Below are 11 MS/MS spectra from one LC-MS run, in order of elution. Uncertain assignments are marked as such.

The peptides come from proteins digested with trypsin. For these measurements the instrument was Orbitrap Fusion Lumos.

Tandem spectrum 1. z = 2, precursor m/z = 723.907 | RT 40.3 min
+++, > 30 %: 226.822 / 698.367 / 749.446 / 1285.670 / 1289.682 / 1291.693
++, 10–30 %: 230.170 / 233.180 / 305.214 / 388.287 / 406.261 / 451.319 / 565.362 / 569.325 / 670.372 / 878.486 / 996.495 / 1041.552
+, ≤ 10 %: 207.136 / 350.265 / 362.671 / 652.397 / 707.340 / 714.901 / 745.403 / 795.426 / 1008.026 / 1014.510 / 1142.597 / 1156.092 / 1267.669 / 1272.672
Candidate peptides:
1. [TMTpro]-TYQ[Deamidated]PSNK[TMTpro] [99%]
Elemental formula: C52[13C]14H105N11[15N]4O20
Calculated monoisotopic mass: 1445.8011 Da
From protein: Large ribosomal subunit protein bL34 (rpmH, A0A150WQE0)
Residues: 4-10
Species: Bdellovibrio bacteriovorus
Precursor neutral mass: 1445.799 Da
Fragment matches:
intact tag: 305.214
b1: 406.261
y1: 451.319
y2: 565.362
b2: 569.325
y3: 652.397
a3: 670.372
b3: 698.367
p-H2O²⁺: 714.901
y4: 749.446
b4: 795.426
y5: 878.486
b6: 996.495
y6: 1041.552

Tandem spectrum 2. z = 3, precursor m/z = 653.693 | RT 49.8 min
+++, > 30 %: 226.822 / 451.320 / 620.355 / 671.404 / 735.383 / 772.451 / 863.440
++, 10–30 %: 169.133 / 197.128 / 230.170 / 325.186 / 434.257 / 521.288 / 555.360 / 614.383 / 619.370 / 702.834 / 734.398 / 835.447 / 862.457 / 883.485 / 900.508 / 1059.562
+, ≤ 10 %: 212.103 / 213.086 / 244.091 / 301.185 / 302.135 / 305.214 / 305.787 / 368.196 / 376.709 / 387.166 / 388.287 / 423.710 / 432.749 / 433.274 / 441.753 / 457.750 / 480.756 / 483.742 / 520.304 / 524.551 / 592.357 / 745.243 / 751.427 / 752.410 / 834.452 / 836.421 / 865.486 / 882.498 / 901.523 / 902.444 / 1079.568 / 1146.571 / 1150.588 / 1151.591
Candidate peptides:
1. [TMTpro]-Q[Deamidated]SVDQPVQTGYK[TMTpro] [95%]
Elemental formula: C74[13C]14H141N17[15N]4O28
Calculated monoisotopic mass: 1958.0606 Da
Precursor neutral mass: 1958.057 Da
Fragment matches:
int PV-CO: 169.133
int PV: 197.128
int DQ: 244.091
int SVD: 302.135
intact tag: 305.214
int QPV: 325.186
b1: 434.257
y5-H2O²⁺: 441.753
y1: 451.320
b2: 521.288
a3: 592.357
y2: 614.383
b3: 620.355
y3: 671.404
b4: 735.383
y4: 772.451
a5: 835.447
b5: 863.440
y5-H2O: 882.498
y5-NH3: 883.485
y5: 900.508
b7: 1059.562

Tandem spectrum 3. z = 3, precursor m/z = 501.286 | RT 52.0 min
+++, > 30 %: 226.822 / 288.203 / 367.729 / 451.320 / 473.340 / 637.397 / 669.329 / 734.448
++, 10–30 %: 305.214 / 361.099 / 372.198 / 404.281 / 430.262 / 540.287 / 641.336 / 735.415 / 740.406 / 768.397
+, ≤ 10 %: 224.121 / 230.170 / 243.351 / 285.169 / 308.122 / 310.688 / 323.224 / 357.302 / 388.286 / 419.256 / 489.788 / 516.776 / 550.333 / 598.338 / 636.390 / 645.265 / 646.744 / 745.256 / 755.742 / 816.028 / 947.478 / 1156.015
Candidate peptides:
1. TRNPAEVPWK[TMTpro] [99%]
Elemental formula: C62[13C]7H109N17[15N]2O18
Calculated monoisotopic mass: 1500.8374 Da
From protein: Glyceraldehyde-3-phosphate dehydrogenase (gapdh, Q6MP20)
Residues: 76-85
Species: Bdellovibrio bacteriovorus
Precursor neutral mass: 1500.836 Da
Fragment matches:
intact tag: 305.214
y2-NH3²⁺: 310.688
y3²⁺: 367.729
b3: 372.198
y1: 451.320
b5: 540.287
y2: 637.397
a6: 641.336
b6: 669.329
y3: 734.448
a7: 740.406
b7: 768.397

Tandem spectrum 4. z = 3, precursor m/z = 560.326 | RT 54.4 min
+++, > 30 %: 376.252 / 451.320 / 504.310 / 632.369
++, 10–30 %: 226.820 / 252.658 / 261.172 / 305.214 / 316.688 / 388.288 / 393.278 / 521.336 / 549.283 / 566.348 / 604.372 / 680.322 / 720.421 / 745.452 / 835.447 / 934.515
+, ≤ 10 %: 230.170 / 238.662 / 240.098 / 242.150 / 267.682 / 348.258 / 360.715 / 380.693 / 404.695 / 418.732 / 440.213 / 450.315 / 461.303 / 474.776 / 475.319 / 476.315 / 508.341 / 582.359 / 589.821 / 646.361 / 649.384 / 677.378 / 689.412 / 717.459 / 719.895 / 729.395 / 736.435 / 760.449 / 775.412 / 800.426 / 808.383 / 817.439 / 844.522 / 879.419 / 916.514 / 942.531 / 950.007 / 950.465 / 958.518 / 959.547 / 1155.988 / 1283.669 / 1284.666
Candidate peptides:
1. [TMTpro]-AQQIVDAT[Dehydrated]DK[TMTpro] [90%]
Elemental formula: C61[13C]14H125N15[15N]4O23
Calculated monoisotopic mass: 1677.9547 Da
Precursor neutral mass: 1677.956 Da
Fragment matches:
int QI: 242.150
intact tag: 305.214
a1: 348.258
y4²⁺: 360.715
b1: 376.252
y1: 451.320
a2: 476.315
b2: 504.310
y2: 566.348
a3: 604.372
b3: 632.369
y3: 649.384
a4: 717.459
y4: 720.421
b4: 745.452
y5-H2O: 817.439
y5: 835.447
b5: 844.522
y6-H2O: 916.514
y6: 934.515
b6: 959.547

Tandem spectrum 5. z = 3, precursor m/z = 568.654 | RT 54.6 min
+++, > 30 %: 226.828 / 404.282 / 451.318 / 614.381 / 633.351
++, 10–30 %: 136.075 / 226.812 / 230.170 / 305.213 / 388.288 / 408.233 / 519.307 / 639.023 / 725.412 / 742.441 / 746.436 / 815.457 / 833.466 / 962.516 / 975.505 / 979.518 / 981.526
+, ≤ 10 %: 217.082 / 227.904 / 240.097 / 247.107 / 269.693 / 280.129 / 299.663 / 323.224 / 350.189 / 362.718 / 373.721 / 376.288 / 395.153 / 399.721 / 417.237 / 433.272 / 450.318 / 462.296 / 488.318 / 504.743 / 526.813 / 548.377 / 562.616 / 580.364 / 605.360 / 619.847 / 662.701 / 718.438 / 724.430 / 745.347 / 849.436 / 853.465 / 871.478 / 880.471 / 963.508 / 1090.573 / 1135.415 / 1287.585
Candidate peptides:
1. [TMTpro]-VN[Deamidated]NLSEQYK[TMTpro] [98%]
Elemental formula: C63[13C]14H124N14[15N]4O24
Calculated monoisotopic mass: 1702.9387 Da
Precursor neutral mass: 1702.940 Da
Fragment matches:
immonium Y: 136.075
int SE: 217.082
intact tag: 305.213
a1: 376.288
b1: 404.282
y1: 451.318
b2: 519.307
a3: 605.360
y2: 614.381
b3: 633.351
a4: 718.438
y3-H2O: 724.430
y3-NH3: 725.412
y3: 742.441
b4: 746.436
b5-H2O: 815.457
b5: 833.466
y4-H2O: 853.465
y4: 871.478
b6: 962.516
b7: 1090.573

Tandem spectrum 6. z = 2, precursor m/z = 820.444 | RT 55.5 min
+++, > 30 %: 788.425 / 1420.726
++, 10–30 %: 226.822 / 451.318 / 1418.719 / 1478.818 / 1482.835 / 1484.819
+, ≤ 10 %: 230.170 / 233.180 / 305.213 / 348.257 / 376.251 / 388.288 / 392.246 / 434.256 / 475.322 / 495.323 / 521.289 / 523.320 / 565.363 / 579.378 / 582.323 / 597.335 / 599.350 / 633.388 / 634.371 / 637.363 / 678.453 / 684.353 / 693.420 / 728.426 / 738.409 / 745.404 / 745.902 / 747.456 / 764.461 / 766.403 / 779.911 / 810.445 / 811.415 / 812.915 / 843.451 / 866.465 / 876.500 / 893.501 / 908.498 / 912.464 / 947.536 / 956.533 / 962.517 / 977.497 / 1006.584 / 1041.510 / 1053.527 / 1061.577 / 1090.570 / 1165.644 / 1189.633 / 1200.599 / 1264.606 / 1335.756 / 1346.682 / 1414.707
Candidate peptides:
1. [TMTpro]-ESYLN[Deamidated]YNK[TMTpro] [90%]
Elemental formula: C62[13C]14H116N12[15N]4O23
Calculated monoisotopic mass: 1638.8750 Da
From protein: Pyruvate carboxylase (Bd3861, Q6MGR3)
Residues: 60-67
Species: Bdellovibrio bacteriovorus
Precursor neutral mass: 1638.873 Da
Fragment matches:
intact tag: 305.213
b1: 434.256
y1: 451.318
b2: 521.289
y2: 565.363
b3: 684.353
y3: 728.426
y4: 843.451
b5: 912.464
y5: 956.533

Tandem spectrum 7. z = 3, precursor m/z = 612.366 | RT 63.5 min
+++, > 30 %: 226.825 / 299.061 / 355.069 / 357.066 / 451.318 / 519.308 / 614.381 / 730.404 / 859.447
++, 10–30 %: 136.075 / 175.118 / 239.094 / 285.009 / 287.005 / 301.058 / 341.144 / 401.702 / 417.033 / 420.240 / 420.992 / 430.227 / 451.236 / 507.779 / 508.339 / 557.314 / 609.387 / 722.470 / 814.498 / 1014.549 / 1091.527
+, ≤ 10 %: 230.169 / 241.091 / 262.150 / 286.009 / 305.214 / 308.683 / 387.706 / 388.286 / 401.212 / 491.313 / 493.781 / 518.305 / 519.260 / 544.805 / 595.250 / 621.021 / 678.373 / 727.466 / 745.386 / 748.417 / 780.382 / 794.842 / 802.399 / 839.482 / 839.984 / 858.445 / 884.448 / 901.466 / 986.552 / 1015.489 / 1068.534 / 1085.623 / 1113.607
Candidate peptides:
1. [TMTpro]-RD[Dehydrated]DEVIVLTGK[TMTpro] [35%]
2. [TMTpro]-RDD[Dehydrated]EVIVLTGK[TMTpro] [35%]
3. [TMTpro]-RDDE[Dehydrated]VIVLTGK[TMTpro] [15%]
Precursor neutral mass: 1834.076 Da
Fragment matches (best match):
intact tag: 305.214
b4²⁺: 401.702
b5²⁺: 451.236
y1: 451.318
y2-NH3: 491.313
b6²⁺: 507.779
y2: 508.339
b7²⁺: 557.314
y3: 609.387
y4: 722.470
b4: 802.399
b5-NH3: 884.448
b5: 901.466
a6: 986.552
b6: 1014.549

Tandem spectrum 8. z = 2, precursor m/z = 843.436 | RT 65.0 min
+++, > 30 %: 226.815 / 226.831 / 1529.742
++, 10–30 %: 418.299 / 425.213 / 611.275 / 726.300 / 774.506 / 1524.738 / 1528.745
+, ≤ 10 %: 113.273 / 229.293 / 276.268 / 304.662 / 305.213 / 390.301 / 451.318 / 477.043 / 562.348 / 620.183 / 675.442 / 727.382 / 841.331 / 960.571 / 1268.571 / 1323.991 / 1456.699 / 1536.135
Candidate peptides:
1. [TMTpro]-IGSLVAN[Deamidated]DADSYR [99%]
Elemental formula: C66[13C]7H117N17[15N]2O26
Calculated monoisotopic mass: 1684.8593 Da
Precursor neutral mass: 1684.857 Da
Fragment matches:
intact tag: 305.213
a1: 390.301
b1: 418.299
y3: 425.213
b3: 562.348
y5: 611.275
b4: 675.442
y6: 726.300
b5: 774.506
y7: 841.331
b7: 960.571
y12: 1268.571

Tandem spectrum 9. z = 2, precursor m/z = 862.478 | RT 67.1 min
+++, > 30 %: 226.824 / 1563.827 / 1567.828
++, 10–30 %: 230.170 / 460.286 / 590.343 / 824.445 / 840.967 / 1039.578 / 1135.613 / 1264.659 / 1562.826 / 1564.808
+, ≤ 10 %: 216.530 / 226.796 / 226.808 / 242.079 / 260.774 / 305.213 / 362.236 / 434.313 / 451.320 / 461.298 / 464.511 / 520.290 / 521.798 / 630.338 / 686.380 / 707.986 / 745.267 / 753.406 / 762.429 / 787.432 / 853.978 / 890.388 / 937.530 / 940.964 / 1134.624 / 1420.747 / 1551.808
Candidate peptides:
1. [TMTpro]-GVEYAITPEIATR [99%]
Elemental formula: C71[13C]7H127N17[15N]2O24
Calculated monoisotopic mass: 1722.9477 Da
Precursor neutral mass: 1722.941 Da
Fragment matches:
intact tag: 305.213
b1: 362.236
y4: 460.286
b2: 461.298
b3: 590.343
y6: 686.380
b4: 753.406
y7: 787.432
b5: 824.445
p-NH3²⁺: 853.978
b6: 937.530
y10: 1134.624
b8: 1135.613
b9: 1264.659

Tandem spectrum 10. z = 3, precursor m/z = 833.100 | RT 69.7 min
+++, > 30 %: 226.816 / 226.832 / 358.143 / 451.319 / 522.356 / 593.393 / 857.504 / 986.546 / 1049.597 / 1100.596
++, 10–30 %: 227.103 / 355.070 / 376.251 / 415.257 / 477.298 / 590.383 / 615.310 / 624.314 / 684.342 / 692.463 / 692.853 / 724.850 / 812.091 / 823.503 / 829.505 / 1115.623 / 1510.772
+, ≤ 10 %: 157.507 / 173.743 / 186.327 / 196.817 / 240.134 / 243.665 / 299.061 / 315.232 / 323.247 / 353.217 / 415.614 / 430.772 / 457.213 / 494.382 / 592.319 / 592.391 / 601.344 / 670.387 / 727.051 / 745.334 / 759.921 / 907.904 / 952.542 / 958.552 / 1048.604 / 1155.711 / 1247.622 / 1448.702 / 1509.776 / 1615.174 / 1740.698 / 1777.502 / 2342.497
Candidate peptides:
1. [TMTpro]-ATID[Dehydrated]GLENM[Oxidation]NSPEMVAAK[TMTpro] [85%]
Elemental formula: C94[13C]14H179N23[15N]4O35S2
Calculated monoisotopic mass: 2496.2849 Da
Precursor neutral mass: 2496.278 Da
Fragment matches:
int PE: 227.103
int PEM: 358.143
b1: 376.251
y1: 451.319
int PEMV: 457.213
b2: 477.298
y2: 522.356
b3: 590.383
y3: 593.393
y4: 692.463
y5: 823.503
a6: 829.505
b6: 857.504
y6: 952.542
a7: 958.552
b7: 986.546
y7: 1049.597
b8: 1100.596
b9: 1247.622
b11: 1448.702

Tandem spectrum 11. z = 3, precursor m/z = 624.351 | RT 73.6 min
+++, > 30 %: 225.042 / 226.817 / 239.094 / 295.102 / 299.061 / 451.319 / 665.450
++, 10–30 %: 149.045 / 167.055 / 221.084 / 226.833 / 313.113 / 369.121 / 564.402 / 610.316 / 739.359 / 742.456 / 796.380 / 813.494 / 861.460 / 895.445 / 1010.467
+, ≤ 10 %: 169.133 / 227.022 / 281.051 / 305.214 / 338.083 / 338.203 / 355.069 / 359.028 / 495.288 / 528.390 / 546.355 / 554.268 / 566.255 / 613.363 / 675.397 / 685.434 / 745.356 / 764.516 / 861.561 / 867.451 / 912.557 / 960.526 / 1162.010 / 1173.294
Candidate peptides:
1. [TMTpro]-W[Trp->Kynurenin]DEGVDPVTLK[TMTpro] [90%]
Elemental formula: C72[13C]14H137N15[15N]4O26
Calculated monoisotopic mass: 1870.0333 Da
From protein: Glutamate--tRNA ligase (gltX, Q6MKR6)
Residues: 74-84
Species: Bdellovibrio bacteriovorus
Precursor neutral mass: 1870.031 Da
Fragment matches:
intact tag: 305.214
y1: 451.319
b1: 495.288
y2: 564.402
b2: 610.316
y3: 665.450
b3: 739.359
y4: 764.516
b4: 796.380
y5: 861.561
a5: 867.451
b5: 895.445
b6: 1010.467